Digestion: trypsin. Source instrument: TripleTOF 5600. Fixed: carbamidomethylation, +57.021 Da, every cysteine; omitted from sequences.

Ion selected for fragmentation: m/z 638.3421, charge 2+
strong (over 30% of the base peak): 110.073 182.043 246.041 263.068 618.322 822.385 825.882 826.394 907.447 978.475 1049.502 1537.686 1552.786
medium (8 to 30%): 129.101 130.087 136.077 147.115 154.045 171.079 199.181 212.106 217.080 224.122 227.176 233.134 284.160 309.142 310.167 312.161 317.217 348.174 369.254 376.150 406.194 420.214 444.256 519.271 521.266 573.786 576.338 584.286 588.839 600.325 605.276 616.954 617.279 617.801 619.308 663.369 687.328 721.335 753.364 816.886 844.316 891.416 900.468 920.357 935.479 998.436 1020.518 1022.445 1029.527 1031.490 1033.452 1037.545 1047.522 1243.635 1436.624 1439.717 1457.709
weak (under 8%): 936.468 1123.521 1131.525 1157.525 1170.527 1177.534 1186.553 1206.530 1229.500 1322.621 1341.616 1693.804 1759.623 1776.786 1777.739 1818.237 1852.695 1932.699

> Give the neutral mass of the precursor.
1274.670 Da, the result of (m/z minus 1.00728) times 2.

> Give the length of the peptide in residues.
13 residues.

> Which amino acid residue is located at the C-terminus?
Lysine, written K.

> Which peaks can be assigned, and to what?
y1 +K at 147.115 | y3 +IG at 317.217 | y6 +TGT at 576.338 | y7 +S at 663.369 | y9 +DE at 907.447 | y10 +A at 978.475 | y11 +A at 1049.502 | b2 +IL at 227.176 | b4 +AA at 369.254 | y1-H2O at 129.101 | y1-NH3 at 130.087 | y11-H2O at 1031.490 | a2 at 199.181

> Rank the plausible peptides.
ILAADESTGTIGK [almost certain]

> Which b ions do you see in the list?
b2 and b4.

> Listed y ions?
y1, y3, y6, y7, y9, y10 and y11.

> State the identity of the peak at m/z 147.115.
The annotation at m/z 147.115 is y1, which stands for the last residue (K), charge 1+.